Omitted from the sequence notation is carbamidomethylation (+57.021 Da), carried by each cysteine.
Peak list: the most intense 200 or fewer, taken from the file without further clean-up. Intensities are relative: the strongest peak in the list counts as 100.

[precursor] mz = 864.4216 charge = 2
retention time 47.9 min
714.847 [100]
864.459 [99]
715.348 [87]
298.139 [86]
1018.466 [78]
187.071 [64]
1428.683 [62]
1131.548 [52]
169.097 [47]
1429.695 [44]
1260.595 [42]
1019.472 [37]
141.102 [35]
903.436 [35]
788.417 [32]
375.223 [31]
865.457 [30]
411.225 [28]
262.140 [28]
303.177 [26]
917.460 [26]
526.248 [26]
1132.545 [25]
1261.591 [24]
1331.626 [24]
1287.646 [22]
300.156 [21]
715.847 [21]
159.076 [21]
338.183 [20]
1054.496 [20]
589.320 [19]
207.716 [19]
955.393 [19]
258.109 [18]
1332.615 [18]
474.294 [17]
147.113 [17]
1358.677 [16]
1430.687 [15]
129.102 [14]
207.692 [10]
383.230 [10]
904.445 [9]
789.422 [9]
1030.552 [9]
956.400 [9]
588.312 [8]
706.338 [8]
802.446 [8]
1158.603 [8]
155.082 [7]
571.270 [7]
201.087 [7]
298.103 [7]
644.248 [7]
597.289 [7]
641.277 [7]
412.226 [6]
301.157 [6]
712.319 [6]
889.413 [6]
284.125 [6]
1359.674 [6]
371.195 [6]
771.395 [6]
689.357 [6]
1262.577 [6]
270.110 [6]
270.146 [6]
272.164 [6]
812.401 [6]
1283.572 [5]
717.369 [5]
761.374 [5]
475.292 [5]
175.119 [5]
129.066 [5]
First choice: DALPAEIDDAQDVLDK
Est. probability: 99%
Close rivals: n/a
Formula: C73H118N18O30; Explained intensity: 70%; Backbone bonds with an ion: 14 of 15; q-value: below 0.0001; Taxon: Amycolatopsis mediterranei; Neutral mass: 1726.829 Da; Residues whose order the peaks leave open: D1-A2
Peak labels: y1-H2O 129.102 | PA-CO internal 141.102 | y1 147.113 | a2 159.076 | PA internal 169.097 | b2 187.071 | AE internal 201.087 | y2 262.140 | a3 272.164 | PAE internal 298.139 | b3 300.156 | b3 13C 301.157 | y3 375.223 | LPAE internal 411.225 | LPAE internal 13C 412.226 | y4 474.294 | PAEID internal 526.248 | y5 589.320 | b6 597.289 | PAEIDD internal 641.277 | y13-NH3(2+) 706.338 | y13(2+) 714.847 | y13(2+) 13C 715.348 | y13(2+) 13C2 715.847 | y6 717.369 | y14(2+) 771.395 | y7 788.417 | y7 13C 789.422 | y8 903.436 | y8 13C 904.445 | y9 1018.466 | y9 13C 1019.472 | y10 1131.548 | y10 13C 1132.545 | y11 1260.595 | y11 13C 1261.591 | y12 1331.626 | y13 1428.683 | y13 13C 1429.695 | y13 13C2 1430.687
Looks chimeric with: GAELAEQLDLTGLDQR, charge 2, m/z 864.94; its peaks: b2 129.066 | y1 175.119 | b3 258.109 | y2 303.177 | b4 371.195 | b6 571.270 | y5 588.312 | y6 689.357 | y7 802.446 | y9 1030.552 | y11 1287.646

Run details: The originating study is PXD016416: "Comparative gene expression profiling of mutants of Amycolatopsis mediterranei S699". Taxon: Amycolatopsis mediterranei S699. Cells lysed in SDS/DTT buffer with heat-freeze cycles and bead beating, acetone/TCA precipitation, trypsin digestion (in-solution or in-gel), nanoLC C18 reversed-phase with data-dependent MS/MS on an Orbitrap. Experimental condition: material: cells. Enzyme used for proteolysis: trypsin. What were the spectra measured on? Q Exactive.